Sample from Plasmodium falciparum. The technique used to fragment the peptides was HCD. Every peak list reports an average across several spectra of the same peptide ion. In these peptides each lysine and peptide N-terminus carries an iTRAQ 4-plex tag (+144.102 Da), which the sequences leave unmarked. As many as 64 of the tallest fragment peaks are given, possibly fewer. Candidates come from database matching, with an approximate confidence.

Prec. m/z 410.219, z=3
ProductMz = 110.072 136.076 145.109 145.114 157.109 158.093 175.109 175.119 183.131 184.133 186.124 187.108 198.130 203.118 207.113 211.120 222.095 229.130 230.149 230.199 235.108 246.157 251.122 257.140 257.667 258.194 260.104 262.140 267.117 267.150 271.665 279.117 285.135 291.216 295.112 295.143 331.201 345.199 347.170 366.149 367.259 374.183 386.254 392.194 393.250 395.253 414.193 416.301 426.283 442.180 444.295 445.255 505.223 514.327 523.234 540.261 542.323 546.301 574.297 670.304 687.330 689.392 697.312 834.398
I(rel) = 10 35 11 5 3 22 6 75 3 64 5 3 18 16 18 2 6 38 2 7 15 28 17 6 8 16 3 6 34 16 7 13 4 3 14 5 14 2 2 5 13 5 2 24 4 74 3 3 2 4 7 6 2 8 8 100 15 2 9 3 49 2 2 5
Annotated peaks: y1 +R 175.12; y2 +A 246.16; y4 +MY 540.26; y5 +F 687.33; y6 +F 834.40; b1 +I 258.19; b2 +H 395.25; b2^2+ 198.13; b3 +F 542.32; b3^2+ 271.67; b4 +F 689.39; b4^2+ 345.20; y1-H2O 157.11; y1-NH3 158.09; y2-NH3 229.13; y3-NH3 392.19; y4-NH3 523.23; y5-NH3 670.30; a1 230.20; a2 367.26; a3 514.33; int. YA-CO 207.11; int. YA 235.11; int. FM-CO 251.12; int. HF-CO 257.14; int. MY-CO 267.12; int. FF-CO 267.15; int. FM 279.12; int. HF 285.14; int. MY 295.11; int. FF 295.14; int. MYA 366.15; int. FMY 442.18; immonium H 110.07; immonium Y 136.08; cleaved tag 145.11
Best candidate: IHFFMYAR
Confidence: 0.99
Not ruled out: none found
Chemical formula: C57[13C]3H85N14[15N]O11S | Explained intensity: 79% | Bonds covered: 6 of 7 | Organism: Plasmodium falciparum | Order not shown by the fragments: M5-Y6